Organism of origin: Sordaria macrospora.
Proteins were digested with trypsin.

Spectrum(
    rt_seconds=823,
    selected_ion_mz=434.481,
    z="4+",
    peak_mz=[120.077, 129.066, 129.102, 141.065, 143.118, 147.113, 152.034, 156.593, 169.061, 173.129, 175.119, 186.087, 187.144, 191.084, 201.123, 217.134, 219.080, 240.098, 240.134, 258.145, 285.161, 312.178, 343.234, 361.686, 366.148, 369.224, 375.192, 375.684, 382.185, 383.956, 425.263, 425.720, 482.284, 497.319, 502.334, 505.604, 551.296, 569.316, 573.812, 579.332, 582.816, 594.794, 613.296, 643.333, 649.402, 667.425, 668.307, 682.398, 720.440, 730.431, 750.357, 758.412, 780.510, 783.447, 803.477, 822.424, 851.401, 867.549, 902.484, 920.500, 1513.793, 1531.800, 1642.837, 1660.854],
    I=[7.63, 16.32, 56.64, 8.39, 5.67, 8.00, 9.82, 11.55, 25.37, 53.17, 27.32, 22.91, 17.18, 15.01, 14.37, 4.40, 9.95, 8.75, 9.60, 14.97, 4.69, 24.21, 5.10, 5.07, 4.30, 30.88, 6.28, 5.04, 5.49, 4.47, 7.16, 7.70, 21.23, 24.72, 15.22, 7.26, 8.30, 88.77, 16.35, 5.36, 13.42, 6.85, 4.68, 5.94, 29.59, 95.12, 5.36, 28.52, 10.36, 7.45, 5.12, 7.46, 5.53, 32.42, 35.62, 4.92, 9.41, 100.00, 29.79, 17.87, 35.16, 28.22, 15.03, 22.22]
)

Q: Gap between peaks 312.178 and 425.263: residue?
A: It works out to 113.085, which fits leucine or isoleucine (L/I) (residue mass 113.084).

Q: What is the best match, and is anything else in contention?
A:
  GQQEKPFHTISGLHR (0.99)

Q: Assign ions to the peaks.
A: y2^2+ at 156.593; b2-NH3 at 169.061; y1 at 175.119; b2 at 186.087; y5^2+ at 285.161; y2 at 312.178; internal PFH at 382.185; y3 at 425.263; y4 at 482.284; y5 at 569.316; y10-H2O^2+ at 573.812; y10^2+ at 582.816; y6 at 682.398; y7 at 783.447; y8 at 920.500; y13-H2O at 1531.800; y14-NH3 at 1660.854
Likely also present: SIGIKPPR, charge 2, m/z 434.27; its peaks: b2 at 201.123; b3 at 258.145; y3 at 369.224; y4 at 497.319; y6 at 667.425; y7 at 780.510